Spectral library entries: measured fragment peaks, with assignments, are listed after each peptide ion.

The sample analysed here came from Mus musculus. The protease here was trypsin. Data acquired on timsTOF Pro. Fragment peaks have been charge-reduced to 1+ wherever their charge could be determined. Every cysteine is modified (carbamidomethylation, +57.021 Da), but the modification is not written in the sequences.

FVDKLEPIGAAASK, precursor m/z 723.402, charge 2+
226.118[4.2]
234.142[5.2] = y2
272.123[3.9]
297.186[5.4]
301.132[4.6]
303.122[4.9]
305.182[22.3] = y3
339.195[5.0]
357.209[4.6] = internal DKL
362.170[12.4] = b3
376.180[6.1]
379.195[10.0]
410.234[5.2] = internal PIGAA
413.258[4.6]
438.270[15.7]
440.248[10.2]
450.232[7.1]
456.276[5.6] = internal VDKL
462.234[6.6]
481.270[10.2] = internal PIGAAA
489.274[5.3]
491.265[10.4] = b9-18^2
495.277[4.9]
500.782[4.5]
504.276[24.9] = y6
542.820[3.9] = y11^2
581.322[4.0]
585.336[13.0] = b5-18
594.701[5.0]
600.320[8.0] = y12^2
601.337[5.3]
603.351[22.4] = b5
618.336[4.6]
618.358[6.3]
634.280[7.0]
649.860[10.6] = y13^2
657.804[4.9]
662.384[3.9]
686.374[4.1]
692.343[4.1]
704.393[5.5] = a6
714.409[100.0] = y8
714.899[5.7] = precursor-17^2
732.388[22.8] = b6
740.360[5.1]
759.410[4.4]
774.325[3.7]
774.433[3.9]
823.513[4.1]
825.448[10.8] = y9-18
843.452[44.0] = y9
875.443[5.3]
923.520[3.9]
943.483[8.6]
956.532[43.8] = y10
961.523[5.0]
999.542[7.0] = b9
1001.594[4.9]
1070.576[8.0] = b10
1079.463[4.0]
1086.626[6.7]
1141.624[5.4] = b11
1199.649[14.6] = y12
1445.799[66.2] = precursor
Confidence: 99%